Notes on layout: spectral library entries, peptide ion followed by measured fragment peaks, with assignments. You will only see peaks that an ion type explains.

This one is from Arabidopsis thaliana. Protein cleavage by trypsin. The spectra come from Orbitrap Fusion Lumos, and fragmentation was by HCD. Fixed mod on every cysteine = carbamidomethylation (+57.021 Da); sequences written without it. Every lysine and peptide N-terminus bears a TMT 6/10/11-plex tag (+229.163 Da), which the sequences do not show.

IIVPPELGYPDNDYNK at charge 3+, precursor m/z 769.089
136.076;357 imm(Y)
185.092;40 int(PD-CO)
213.087;106 int(PD)
230.170;346 cleaved tag
315.259;37 a1
324.156;100 int(PPE)
327.131;35 int(PDN)
343.255;95 b1
376.276;259 y1
428.344;27 a2
437.240;39 int(PPEL)
442.157;95 int(PDND)
456.339;327 b2
473.292;35 y2-NH3
490.319;260 y2
494.262;74 int(PPELG)
527.412;43 a3
539.257;29 y7-NH3^2
547.770;83 y7^2
555.407;999 b3
653.382;230 y3
657.324;43 int(PPELGY)
865.422;30 y5-NH3
878.556;305 b6
882.452;150 y5
991.636;29 b7
997.476;108 y6
1048.661;127 b8
1077.516;45 y7-NH3
1094.532;394 y7
Est. probability: 99%

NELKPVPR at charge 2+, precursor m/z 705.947
175.119;114 y1
230.170;495 cleaved tag
255.146;131 y2-NH3
272.172;169 y2
344.214;127 b1
445.262;78 a2
468.294;209 y4
469.822;139 y6^2
472.303;122 b4^2
473.257;227 b2
520.830;71 b5^2
534.345;70 y7^2
570.365;414 b6^2
586.341;101 b3
696.939;116 precursor-H2O^2
697.434;999 precursor-NH3^2
825.553;112 y5
915.605;72 a4
938.636;200 y6
943.600;231 b4
1067.678;139 y7
1111.726;66 a6
1139.719;158 b6
Est. probability: 99%

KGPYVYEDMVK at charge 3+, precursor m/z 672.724
136.076;193 imm(Y)
230.170;775 cleaved tag
371.256;105 b3^2
376.277;749 y1
452.788;747 b4^2
475.345;360 y2
502.322;926 b5^2
583.855;397 b6^2
587.426;103 b1
606.386;574 y3
648.376;318 b7^2
666.717;139 precursor-H2O^3
705.889;999 b8^2
721.413;584 y4
771.410;203 b9^2
820.945;126 b10^2
850.456;429 y5
975.645;112 a5
1003.634;149 b5
1013.520;611 y6
1112.589;105 y7
1429.727;127 y10
Est. probability: 90%